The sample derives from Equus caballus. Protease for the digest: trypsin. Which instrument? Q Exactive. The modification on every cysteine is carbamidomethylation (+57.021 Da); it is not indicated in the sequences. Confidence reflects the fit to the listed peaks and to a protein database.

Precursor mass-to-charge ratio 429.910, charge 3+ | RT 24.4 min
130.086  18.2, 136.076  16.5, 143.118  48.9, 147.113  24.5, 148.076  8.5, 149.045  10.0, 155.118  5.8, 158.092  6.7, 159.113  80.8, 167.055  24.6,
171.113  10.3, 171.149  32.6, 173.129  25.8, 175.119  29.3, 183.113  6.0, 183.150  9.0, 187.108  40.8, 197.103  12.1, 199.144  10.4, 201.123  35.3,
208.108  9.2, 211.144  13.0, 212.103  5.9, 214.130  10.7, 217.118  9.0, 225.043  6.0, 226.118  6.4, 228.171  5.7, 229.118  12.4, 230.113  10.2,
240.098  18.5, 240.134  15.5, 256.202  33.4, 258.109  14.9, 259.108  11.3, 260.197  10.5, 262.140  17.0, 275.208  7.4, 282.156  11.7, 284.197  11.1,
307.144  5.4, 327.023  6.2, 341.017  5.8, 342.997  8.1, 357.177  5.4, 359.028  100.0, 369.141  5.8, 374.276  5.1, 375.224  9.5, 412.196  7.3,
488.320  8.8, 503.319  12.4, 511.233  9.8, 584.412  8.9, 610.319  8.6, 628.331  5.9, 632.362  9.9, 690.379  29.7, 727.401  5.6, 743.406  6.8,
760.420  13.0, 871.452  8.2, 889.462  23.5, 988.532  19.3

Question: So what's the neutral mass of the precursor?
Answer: Subtract 1.00728 from the m/z and multiply the result by 3: 1286.708 Da.

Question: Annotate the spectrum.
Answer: y1-NH3 at 130.086; y1 at 147.113; a2 at 173.129; b2-H2O at 183.113; b2 at 201.123; y2 at 262.140; internal VEQ at 357.177; y3 at 375.224; y4 at 503.319; y5 at 632.362; y6 at 760.420; y7-H2O at 871.452; y7 at 889.462; y8 at 988.532

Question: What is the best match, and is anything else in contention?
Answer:
- LSVVEQEKIDK	99%